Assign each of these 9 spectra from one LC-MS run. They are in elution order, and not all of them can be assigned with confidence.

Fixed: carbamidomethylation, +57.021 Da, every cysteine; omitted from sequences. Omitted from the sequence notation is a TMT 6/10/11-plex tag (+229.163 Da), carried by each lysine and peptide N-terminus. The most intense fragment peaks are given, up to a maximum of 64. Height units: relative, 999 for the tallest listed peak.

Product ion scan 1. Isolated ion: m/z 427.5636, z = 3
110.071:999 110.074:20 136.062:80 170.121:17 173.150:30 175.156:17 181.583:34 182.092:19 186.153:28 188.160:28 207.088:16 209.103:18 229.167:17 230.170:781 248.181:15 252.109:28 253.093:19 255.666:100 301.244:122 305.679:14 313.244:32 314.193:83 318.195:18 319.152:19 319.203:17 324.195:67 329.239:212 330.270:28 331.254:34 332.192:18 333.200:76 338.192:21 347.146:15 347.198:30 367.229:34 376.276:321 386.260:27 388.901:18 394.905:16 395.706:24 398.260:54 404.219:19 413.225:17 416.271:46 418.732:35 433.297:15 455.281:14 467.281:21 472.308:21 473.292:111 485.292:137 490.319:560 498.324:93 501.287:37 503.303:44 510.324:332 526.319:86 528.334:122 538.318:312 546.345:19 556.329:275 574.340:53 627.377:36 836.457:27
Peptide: VSS[Phospho]AHNK
Match probability: 85%
Runners-up: VS[Phospho]SAHNK (10%)
Marked peaks for the leading candidate: 110.071 immonium H | 209.103 AH internal | 230.170 cleaved tag | 252.109 HN internal | 301.244 a1 | 305.679 y3-17^2+ | 314.193 y3^2+ | 329.239 b1 | 347.198 b5-98^2+ | 376.276 y1 | 394.905 parent-98^3+ | 398.260 b2-18 | 404.219 b6-98^2+ | 416.271 b2 | 472.308 y2-18 | 473.292 y2-17 | 485.292 b3-98 | 490.319 y2 | 556.329 b4-98 | 627.377 y3

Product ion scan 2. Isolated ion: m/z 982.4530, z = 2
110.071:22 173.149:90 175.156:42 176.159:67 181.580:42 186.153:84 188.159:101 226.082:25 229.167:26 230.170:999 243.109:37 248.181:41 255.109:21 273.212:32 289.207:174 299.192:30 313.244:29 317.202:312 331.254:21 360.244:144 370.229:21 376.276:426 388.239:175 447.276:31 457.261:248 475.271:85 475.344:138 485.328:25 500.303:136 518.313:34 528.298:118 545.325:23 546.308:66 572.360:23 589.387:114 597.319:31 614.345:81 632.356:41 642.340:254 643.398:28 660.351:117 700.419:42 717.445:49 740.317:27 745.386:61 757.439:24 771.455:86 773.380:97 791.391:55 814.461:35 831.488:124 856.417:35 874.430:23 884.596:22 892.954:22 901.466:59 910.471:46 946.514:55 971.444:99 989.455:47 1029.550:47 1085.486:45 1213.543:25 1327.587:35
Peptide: SAS[Phospho]ANMM[Oxidation]DNQNVK
Match probability: 95%
Runners-up: none
Marked peaks: 230.170 cleaved tag | 243.109 NQ internal | 289.207 a1 | 317.202 b1 | 360.244 a2 | 370.229 b2-18 | 376.276 y1 | 388.239 b2 | 457.261 b3-98 | 475.344 y2 | 528.298 b4-98 | 572.360 y3-17 | 589.387 y3 | 642.340 b5-98 | 700.419 y4-17 | 717.445 y4 | 740.317 b5 | 773.380 b6-98 | 814.461 y5-17 | 831.488 y5 | 946.514 y6 | 1029.550 y7-64

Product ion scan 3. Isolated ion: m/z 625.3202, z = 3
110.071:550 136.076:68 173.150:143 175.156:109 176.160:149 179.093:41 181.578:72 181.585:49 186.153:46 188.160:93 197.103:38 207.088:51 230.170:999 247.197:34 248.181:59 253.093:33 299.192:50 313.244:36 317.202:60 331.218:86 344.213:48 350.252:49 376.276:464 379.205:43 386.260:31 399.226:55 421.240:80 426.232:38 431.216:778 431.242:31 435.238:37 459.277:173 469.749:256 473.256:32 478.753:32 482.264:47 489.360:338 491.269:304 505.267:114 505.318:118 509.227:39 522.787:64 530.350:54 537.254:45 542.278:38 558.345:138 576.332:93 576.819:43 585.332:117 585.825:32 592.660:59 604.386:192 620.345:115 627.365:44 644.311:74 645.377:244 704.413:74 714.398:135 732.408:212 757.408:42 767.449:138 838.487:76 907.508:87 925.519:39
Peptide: TQVSSHS[Phospho]AYDLK
Match probability: 98%
Runners-up: none
Marked peaks: 110.071 immonium H | 136.076 immonium Y | 230.170 cleaved tag | 331.218 b1 | 376.276 y1 | 426.232 b6-18^2+ | 435.238 b6^2+ | 459.277 b2 | 469.749 b7-98^2+ | 489.360 y2 | 505.267 b8-98^2+ | 522.787 y7-98^2+ | 530.350 a3 | 558.345 b3 | 592.660 parent-98^3+ | 604.386 y3 | 627.365 b4-18 | 644.311 b10-98^2+ | 645.377 b4 | 704.413 a5 | 714.398 b5-18 | 732.408 b5 | 767.449 y4 | 838.487 y5 | 907.508 y6-98

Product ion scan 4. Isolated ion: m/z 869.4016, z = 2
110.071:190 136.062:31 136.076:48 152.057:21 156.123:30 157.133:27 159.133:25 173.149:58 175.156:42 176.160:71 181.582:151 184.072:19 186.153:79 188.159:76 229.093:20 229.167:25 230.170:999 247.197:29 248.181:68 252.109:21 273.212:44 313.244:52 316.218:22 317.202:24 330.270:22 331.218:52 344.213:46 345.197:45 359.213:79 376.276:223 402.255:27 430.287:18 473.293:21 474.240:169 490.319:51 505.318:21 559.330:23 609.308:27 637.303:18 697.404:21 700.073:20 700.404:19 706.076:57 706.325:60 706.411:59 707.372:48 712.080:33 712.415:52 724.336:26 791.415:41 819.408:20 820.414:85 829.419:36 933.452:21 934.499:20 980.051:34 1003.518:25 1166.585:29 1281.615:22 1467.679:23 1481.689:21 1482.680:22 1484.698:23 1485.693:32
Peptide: EDYS[Phospho]INGCNK
Match probability: 99%
Runners-up: none
Marked peaks: 136.076 immonium Y | 230.170 cleaved tag | 331.218 a1 | 359.213 b1 | 376.276 y1 | 473.293 y2-17 | 474.240 b2 | 490.319 y2 | 609.308 a3 | 637.303 b3 | 706.325 b4-98 | 707.372 y4 | 819.408 b5-98 | 820.414 parent-98^2+ | 933.452 b6-98 | 934.499 y6 | 1003.518 y7-98 | 1166.585 y8-98 | 1281.615 y9-98

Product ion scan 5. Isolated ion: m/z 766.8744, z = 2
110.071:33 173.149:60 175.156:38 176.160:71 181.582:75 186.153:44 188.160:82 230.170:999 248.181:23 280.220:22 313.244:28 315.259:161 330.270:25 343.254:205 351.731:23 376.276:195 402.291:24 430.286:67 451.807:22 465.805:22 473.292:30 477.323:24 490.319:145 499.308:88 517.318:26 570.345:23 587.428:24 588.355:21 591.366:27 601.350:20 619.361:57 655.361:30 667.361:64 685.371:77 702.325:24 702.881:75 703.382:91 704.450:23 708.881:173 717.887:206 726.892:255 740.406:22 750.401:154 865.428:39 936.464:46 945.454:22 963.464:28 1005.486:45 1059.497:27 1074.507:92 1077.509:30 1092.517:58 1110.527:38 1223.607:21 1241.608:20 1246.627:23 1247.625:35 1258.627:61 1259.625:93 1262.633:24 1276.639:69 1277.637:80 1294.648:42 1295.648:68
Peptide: LSS[Phospho]ADMENK
Match probability: 99%
Runners-up: none
Marked peaks: 230.170 cleaved tag | 315.259 a1 | 343.254 b1 | 376.276 y1 | 402.291 a2 | 430.286 b2 | 473.292 y2-17 | 490.319 y2 | 499.308 b3-98 | 570.345 b4-98 | 601.350 y3-18 | 619.361 y3 | 685.371 b5-98 | 717.887 parent-98^2+ | 750.401 y4 | 865.428 y5 | 936.464 y6 | 945.454 b7-98 | 1005.486 y7-98 | 1059.497 b8-98 | 1092.517 y8-98

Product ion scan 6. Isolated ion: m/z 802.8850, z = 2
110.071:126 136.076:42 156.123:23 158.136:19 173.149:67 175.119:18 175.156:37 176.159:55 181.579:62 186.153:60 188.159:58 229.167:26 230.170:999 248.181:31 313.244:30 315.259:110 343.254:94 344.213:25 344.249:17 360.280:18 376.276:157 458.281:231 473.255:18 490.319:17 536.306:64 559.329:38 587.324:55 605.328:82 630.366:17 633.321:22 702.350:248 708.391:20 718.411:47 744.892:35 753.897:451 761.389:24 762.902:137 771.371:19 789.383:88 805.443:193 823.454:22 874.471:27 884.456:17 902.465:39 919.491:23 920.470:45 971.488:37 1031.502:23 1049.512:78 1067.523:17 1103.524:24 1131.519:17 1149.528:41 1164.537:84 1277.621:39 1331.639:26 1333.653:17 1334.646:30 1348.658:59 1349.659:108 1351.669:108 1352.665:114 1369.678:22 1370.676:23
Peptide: IDEDSLS[Phospho]CK
Match probability: 99%
Runners-up: none
Marked peaks: 230.170 cleaved tag | 315.259 a1 | 343.254 b1 | 376.276 y1 | 458.281 b2 | 536.306 y2 | 559.329 a3 | 587.324 b3 | 605.328 y3-98 | 702.350 b4 | 718.411 y4-98 | 753.897 parent-98^2+ | 761.389 a5 | 771.371 b5-18 | 789.383 b5 | 805.443 y5-98 | 874.471 a6 | 884.456 b6-18 | 902.465 b6 | 920.470 y6-98 | 971.488 b7-98 | 1049.512 y7-98 | 1131.519 b8-98 | 1164.537 y8-98

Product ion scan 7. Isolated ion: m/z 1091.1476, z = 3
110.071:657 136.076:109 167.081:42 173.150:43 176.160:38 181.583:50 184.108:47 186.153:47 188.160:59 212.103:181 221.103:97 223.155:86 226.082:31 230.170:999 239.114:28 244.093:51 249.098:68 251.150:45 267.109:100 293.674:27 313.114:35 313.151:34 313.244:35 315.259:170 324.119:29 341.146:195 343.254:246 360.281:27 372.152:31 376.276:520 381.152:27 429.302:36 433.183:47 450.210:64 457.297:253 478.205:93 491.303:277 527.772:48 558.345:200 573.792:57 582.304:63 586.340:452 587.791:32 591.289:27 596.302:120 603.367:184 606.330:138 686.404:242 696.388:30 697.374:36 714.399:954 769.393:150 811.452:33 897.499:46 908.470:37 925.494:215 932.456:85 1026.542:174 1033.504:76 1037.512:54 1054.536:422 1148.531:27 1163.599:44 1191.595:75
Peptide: INEQPNEHIY[Phospho]SNTCNDTYYDDK
Match probability: 60%
Runners-up: INEQPNEHIYS[Phospho]NTCNDTYYDDK (20%); INEQPNEHIYSNT[Phospho]CNDTYYDDK (15%)
Marked peaks for the leading candidate: 110.071 immonium H | 136.076 immonium Y | 184.108 PN-28 internal | 212.103 PN internal | 223.155 HI-28 internal | 226.082 NE-18 internal | 230.170 cleaved tag | 239.114 EH-28 internal | 244.093 NE internal | 249.098 EH-18 internal | 251.150 HI internal | 267.109 EH internal | 315.259 a1 | 341.146 PNE internal | 343.254 b1 | 372.152 NEQ internal | 376.276 y1 | 381.152 NEH internal | 429.302 a2 | 457.297 b2 | 478.205 PNEH internal | 491.303 y2 | 558.345 a3 | 586.340 b3 | 587.791 b8-17^2+ | 591.289 PNEHI internal | 596.302 b8^2+ | 606.330 y3 | 686.404 a4 | 696.388 b4-18 | 697.374 b4-17 | 714.399 b4 | 769.393 y4 | 811.452 b5 | 897.499 a6 | 908.470 b6-17 | 925.494 b6 | 932.456 y5 | 1026.542 a7 | 1033.504 y6 | 1037.512 b7-17 | 1054.536 b7 | 1148.531 y7 | 1163.599 a8 | 1191.595 b8

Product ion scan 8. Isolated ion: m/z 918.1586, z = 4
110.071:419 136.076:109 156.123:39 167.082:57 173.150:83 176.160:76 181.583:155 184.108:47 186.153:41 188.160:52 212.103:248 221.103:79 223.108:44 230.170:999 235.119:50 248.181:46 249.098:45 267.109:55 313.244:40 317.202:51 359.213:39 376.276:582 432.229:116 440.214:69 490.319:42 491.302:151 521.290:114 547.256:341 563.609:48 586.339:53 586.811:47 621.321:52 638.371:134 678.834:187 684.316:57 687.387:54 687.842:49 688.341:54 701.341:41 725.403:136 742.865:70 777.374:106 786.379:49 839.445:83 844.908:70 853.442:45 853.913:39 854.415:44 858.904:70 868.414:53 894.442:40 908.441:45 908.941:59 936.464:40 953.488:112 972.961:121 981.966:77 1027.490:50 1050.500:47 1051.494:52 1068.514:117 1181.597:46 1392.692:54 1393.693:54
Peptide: SDDHKMS[Phospho]DQSY[Phospho]VEHPNIDNNSFDK
Match probability: 85%
Runners-up: SDDHKMS[Phospho]DQS[Phospho]YVEHPNIDNNSFDK (15%)
Marked peaks for the leading candidate: 110.071 immonium H | 136.076 immonium Y | 184.108 PN-28 internal | 212.103 PN internal | 230.170 cleaved tag | 235.119 HP internal | 249.098 EH-18 internal | 267.109 EH internal | 317.202 b1 | 376.276 y1 | 432.229 b2 | 440.214 PNID internal | 491.302 y2 | 521.290 b5^2+ | 547.256 b3 | 586.811 b6^2+ | 621.321 b7-98^2+ | 638.371 y3 | 678.834 b8-98^2+ | 684.316 b4 | 687.842 y10-18^2+ | 688.341 y10-17^2+ | 725.403 y4 | 742.865 b9-98^2+ | 786.379 b10-98^2+ | 839.445 y5 | 936.464 y6-17 | 953.488 y6 | 1050.500 y7-18 | 1051.494 y7-17 | 1068.514 y7 | 1181.597 y8 | 1392.692 y10 | 1393.693 y10 M+1

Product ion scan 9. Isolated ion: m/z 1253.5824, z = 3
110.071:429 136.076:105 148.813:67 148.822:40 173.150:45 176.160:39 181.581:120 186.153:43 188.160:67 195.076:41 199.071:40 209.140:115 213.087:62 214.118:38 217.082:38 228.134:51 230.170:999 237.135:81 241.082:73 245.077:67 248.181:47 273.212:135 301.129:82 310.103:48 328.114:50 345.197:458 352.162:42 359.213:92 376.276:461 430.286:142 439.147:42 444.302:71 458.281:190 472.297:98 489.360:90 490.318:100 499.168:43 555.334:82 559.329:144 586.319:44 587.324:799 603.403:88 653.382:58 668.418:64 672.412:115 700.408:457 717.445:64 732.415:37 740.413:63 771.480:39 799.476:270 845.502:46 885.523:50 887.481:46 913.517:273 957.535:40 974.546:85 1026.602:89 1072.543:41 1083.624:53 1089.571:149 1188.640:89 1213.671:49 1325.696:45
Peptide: DIEIVNLGEEETDM[Oxidation]EDLY[Phospho]HVDEQNNLK
Match probability: 50%
Runners-up: DIEIVNLGEEET[Phospho]DM[Oxidation]EDLYHVDEQNNLK (50%)
Marked peaks for the leading candidate: 110.071 immonium H | 136.076 immonium Y | 199.071 TD-18 internal | 209.140 HV-28 internal | 214.118 VN internal | 217.082 TD internal | 228.134 NL internal | 230.170 cleaved tag | 237.135 HV internal | 245.077 ED internal | 345.197 b1 | 352.162 HVD internal | 376.276 y1 | 430.286 a2 | 458.281 b2 | 489.360 y2 | 559.329 a3 | 587.324 b3 | 603.403 y3 | 672.412 a4 | 700.408 b4 | 717.445 y4 | 771.480 a5 | 799.476 b5 | 845.502 y5 | 885.523 a6 | 913.517 b6 | 974.546 y6 | 1026.602 b7 | 1072.543 y7-17 | 1083.624 b8 | 1089.571 y7 | 1188.640 y8 | 1325.696 y9

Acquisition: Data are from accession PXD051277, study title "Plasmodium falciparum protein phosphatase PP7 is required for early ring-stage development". Taxon: Plasmodium falciparum 3D7. The sample: strain: 3D7 DiCre PP7-HA:loxP; material: schizonts (saponin-lysed parasite pellet); medium: RPMI 1640 with Albumax II in human erythrocytes; extract: SMOAC phosphopeptide enrichment, basic reversed-phase fractionation; tmt channels: vehicle (DMSO) vs rapamycin-induced PP7 disruption, 5 each; fraction: fraction 4. Cleaved with trypsin. The instrument in this experiment was Orbitrap Eclipse; ions were fragmented by HCD.